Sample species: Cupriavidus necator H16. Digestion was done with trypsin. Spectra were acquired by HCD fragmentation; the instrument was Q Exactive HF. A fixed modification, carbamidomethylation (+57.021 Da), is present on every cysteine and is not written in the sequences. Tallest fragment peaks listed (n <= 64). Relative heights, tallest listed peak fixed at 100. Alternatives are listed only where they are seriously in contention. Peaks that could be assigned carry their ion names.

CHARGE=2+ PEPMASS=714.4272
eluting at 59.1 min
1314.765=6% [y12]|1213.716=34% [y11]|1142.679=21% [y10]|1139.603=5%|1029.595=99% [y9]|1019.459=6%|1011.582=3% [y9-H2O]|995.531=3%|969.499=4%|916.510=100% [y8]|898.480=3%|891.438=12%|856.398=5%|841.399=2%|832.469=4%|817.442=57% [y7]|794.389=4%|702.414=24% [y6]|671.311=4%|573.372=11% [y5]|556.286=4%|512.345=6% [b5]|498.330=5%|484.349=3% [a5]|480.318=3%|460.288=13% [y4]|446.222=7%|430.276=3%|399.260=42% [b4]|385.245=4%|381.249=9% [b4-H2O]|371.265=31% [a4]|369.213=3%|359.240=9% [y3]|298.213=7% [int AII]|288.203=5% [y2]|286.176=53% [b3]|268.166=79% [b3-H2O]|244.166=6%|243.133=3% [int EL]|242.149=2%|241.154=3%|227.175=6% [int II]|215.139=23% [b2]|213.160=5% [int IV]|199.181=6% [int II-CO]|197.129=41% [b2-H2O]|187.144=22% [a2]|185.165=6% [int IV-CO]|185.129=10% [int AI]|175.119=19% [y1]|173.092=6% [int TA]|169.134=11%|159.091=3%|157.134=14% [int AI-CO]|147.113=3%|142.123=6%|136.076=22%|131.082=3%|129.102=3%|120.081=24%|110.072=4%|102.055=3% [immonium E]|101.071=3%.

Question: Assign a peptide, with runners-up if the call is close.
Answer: ITAIIVDELTAIR (99%)

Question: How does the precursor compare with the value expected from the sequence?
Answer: Calculation gives m/z 714.4270, hence an error of +0.2 ppm.

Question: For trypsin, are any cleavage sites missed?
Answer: No missed cleavages.

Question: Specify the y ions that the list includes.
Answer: y1, y2, y3, y4, y5, y6, y7, y8, y9, y10, y11 and y12.

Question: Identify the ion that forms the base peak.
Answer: That's y8 at m/z 916.510, in other words the last 8 residues (VDELTAIR), charge 1+.